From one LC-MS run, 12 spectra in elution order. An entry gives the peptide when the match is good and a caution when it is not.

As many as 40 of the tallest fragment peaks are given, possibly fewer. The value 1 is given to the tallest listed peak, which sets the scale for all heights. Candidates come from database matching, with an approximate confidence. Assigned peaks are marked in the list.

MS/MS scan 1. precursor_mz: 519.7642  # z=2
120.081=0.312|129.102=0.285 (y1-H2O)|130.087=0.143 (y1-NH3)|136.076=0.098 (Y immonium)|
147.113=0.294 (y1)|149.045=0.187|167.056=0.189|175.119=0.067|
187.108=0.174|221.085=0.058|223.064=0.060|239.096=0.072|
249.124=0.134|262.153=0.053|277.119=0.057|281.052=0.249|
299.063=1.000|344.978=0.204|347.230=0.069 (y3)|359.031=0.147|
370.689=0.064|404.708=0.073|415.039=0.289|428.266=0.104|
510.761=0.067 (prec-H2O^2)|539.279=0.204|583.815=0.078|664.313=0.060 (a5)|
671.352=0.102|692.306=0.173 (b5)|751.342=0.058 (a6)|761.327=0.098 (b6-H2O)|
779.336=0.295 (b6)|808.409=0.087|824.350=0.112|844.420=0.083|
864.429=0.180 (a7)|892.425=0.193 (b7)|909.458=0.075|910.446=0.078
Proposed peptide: [Formyl]-SQRYESLK
How sure: very low, 20%
Also possible: S[Formyl]QRYESLK (very low, 10%); none of these (moderate, 70%)
The doubt is over which residue is modified.

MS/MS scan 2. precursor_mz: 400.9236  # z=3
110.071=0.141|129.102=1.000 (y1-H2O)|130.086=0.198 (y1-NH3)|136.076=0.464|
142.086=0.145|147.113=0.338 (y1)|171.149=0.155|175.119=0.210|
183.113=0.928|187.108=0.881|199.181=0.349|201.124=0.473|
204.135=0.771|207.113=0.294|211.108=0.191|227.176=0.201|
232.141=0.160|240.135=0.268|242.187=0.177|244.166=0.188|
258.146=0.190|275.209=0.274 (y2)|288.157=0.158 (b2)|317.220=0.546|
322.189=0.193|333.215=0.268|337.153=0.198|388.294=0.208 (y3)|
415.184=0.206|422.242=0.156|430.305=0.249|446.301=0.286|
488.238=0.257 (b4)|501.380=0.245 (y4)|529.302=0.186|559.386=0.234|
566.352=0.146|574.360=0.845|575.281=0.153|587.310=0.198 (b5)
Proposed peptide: TK[Carboxymethyl]EAVLLLKK
How sure: low, 40%
Also possible: none of these (low, 60%)

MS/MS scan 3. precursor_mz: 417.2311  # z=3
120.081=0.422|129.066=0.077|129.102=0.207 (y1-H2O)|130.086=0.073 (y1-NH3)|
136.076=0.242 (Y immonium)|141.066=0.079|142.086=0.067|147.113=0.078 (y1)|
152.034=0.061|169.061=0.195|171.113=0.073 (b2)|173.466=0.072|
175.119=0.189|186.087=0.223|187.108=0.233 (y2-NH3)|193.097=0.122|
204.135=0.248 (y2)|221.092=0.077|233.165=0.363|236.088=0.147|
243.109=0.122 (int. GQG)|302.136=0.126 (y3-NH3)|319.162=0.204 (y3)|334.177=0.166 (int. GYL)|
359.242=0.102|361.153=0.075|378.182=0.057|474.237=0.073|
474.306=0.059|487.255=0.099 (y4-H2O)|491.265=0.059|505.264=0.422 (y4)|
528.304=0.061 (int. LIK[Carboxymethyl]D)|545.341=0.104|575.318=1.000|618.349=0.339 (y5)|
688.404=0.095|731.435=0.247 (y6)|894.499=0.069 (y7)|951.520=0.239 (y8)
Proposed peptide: IGQGYLIK[Carboxymethyl]DGK
How sure: moderate, 75%
Also possible: none of these (very low, 25%)

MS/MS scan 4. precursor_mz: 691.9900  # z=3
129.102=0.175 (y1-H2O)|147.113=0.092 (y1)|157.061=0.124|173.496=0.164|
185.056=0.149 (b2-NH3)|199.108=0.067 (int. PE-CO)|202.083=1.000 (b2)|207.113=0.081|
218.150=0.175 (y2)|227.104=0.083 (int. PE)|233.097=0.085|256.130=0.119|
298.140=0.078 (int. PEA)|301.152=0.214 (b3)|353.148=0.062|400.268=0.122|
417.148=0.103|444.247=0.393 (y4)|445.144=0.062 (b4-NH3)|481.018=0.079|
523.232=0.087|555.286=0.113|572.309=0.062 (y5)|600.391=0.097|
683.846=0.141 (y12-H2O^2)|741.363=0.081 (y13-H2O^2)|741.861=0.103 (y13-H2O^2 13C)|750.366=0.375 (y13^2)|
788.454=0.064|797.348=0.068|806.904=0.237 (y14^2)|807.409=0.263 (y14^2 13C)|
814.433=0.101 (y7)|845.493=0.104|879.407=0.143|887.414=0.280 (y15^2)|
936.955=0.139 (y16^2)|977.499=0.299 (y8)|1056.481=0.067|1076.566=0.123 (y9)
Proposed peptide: SNVC[Carboxymethyl]IN[Deamidated]GNHVYLEQPEAK
How sure: moderate, 80%
Also possible: SNVC[Carboxymethyl]INGN[Deamidated]HVYLEQPEAK (very low, 15%)
The doubt is over which residue is modified.

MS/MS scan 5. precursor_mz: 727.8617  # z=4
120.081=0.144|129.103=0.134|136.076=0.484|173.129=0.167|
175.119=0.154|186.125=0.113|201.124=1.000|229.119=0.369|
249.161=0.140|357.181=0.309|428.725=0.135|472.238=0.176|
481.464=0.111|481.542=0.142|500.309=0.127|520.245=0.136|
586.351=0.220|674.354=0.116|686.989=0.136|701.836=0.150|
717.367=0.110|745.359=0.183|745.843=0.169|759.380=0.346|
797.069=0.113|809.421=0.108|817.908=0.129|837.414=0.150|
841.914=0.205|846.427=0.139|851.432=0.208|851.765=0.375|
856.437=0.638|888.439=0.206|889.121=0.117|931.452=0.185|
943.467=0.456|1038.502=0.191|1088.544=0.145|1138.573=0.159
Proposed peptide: not identified

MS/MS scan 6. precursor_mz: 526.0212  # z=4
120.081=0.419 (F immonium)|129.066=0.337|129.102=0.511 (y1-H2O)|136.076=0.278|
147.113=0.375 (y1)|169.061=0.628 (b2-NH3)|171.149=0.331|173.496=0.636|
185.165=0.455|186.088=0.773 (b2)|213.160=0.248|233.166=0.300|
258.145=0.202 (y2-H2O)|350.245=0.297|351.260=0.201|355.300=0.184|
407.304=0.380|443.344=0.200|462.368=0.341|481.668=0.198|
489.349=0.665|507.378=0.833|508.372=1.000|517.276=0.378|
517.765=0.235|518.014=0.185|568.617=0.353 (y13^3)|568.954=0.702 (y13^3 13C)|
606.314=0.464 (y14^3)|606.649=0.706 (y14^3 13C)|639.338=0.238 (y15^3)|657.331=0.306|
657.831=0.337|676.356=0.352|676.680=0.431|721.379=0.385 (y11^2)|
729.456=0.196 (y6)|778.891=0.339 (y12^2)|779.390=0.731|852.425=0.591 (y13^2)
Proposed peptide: GQVLFDK[Carboxymethyl]VC[Carboxymethyl]EHLNLLEK
How sure: very low, 25%
Also possible: none of these (moderate, 75%)

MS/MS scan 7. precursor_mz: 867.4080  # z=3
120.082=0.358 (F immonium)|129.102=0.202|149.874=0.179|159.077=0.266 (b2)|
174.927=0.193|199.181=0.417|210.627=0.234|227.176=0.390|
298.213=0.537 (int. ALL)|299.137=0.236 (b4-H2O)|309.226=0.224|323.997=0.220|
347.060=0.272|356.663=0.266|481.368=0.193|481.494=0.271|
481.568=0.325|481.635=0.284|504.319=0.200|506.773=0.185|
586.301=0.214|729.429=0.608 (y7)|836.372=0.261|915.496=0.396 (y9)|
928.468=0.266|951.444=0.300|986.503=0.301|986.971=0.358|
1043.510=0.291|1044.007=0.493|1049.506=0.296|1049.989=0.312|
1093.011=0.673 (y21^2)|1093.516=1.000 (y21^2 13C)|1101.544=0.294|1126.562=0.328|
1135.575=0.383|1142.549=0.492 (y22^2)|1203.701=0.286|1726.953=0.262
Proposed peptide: TGGTVSDQALLFGDDDAGEGPSSLIR, carrying a sodium ion in place of a proton (+21.982 Da) at an undetermined site
How sure: low, 40%
Also possible: none of these (low, 60%)

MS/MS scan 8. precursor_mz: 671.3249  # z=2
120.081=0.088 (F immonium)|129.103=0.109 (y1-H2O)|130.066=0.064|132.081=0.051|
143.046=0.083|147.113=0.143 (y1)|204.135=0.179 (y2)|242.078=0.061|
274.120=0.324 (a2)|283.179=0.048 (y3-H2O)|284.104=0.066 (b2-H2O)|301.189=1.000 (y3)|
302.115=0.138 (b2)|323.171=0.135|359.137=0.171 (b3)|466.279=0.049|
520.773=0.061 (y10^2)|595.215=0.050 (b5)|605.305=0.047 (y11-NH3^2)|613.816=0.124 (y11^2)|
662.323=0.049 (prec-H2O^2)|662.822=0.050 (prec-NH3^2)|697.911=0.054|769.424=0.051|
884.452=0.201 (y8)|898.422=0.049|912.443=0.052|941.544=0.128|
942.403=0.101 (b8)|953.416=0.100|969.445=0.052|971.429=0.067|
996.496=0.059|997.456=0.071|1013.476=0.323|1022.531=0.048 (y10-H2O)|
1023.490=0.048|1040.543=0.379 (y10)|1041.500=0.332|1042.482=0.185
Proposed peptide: DWGVDVFTVPGK, carrying a sodium ion in place of a proton (+21.982 Da) at an undetermined site
How sure: high, 90%

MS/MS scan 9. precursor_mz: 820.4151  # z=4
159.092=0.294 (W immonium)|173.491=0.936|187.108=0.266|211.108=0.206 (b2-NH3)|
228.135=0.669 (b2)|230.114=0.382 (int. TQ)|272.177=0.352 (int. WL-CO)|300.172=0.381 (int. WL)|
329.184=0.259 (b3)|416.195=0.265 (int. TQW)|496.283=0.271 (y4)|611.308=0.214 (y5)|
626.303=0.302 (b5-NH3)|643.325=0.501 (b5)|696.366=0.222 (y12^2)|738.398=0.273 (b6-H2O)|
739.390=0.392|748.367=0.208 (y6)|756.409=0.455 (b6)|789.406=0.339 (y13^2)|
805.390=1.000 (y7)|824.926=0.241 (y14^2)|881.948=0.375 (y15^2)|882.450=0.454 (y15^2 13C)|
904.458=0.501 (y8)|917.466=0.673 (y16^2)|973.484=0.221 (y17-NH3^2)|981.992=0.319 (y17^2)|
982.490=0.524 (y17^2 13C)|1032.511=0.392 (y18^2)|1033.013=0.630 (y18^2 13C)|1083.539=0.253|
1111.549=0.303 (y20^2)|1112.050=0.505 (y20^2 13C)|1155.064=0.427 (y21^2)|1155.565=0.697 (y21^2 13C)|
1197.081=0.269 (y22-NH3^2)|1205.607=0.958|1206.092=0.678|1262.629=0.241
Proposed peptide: INTQWLLTSGTTEANAWK[Carboxymethyl]STLVGHDTFTK
How sure: moderate, 75%
Also possible: none of these (very low, 25%)

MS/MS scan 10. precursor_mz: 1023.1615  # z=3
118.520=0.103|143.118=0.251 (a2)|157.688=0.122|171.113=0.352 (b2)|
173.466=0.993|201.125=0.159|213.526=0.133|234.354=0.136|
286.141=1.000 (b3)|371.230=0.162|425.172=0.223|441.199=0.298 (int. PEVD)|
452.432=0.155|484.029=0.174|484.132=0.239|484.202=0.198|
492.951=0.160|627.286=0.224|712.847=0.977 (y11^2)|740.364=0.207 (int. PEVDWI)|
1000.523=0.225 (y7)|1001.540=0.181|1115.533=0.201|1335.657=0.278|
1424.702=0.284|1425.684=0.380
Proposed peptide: GLDIPEVDWIVQYDPPDDPK[Carboxymethyl]EYIHR
How sure: very low, 35%
Also possible: none of these (moderate, 65%)

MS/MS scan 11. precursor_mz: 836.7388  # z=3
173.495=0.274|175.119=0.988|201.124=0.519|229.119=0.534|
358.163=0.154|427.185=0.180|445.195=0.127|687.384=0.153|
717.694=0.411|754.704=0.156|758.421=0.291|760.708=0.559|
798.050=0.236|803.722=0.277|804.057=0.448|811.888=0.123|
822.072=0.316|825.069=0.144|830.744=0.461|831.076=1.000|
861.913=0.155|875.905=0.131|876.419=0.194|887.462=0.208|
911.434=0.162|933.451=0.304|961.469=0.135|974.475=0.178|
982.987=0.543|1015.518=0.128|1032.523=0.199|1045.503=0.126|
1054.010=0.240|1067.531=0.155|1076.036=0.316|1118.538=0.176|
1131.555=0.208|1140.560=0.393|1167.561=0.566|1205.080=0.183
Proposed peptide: unidentified

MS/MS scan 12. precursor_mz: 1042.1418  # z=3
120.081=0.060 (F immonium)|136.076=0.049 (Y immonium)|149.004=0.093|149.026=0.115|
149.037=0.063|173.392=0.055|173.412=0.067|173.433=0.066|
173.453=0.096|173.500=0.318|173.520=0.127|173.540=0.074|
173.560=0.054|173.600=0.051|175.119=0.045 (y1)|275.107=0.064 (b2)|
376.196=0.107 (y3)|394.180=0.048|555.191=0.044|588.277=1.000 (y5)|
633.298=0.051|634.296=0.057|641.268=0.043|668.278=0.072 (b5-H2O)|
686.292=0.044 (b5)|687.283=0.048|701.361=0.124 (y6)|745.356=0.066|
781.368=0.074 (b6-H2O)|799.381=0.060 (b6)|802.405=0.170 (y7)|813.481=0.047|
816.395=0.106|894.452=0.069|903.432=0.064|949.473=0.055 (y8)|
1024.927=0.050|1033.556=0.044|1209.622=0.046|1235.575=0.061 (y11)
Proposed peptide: LC[Carboxymethyl]YFTLPFGESQVAIC[Carboxymethyl]DGNFTIPDNSR as its M+1 isotope
How sure: high, 90%

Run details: The sample comes from Homo sapiens. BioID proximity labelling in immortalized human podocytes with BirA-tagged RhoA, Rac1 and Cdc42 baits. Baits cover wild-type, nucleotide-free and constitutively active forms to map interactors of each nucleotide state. Doxycycline-induced BirA-Rho GTPase, 50 uM biotin 16 h, RIPA lysis, streptavidin pulldown, gel stacking band, trypsin digestion, nanoLC 3 h gradient, Orbitrap Fusion HCD, Mascot search. Conditions of this sample: material: immortalized podocytes, streptavidin pulldown; treatment: BioID bait Cdc42; genotype: wild type. Protein cleavage by trypsin. Measured on Orbitrap Fusion.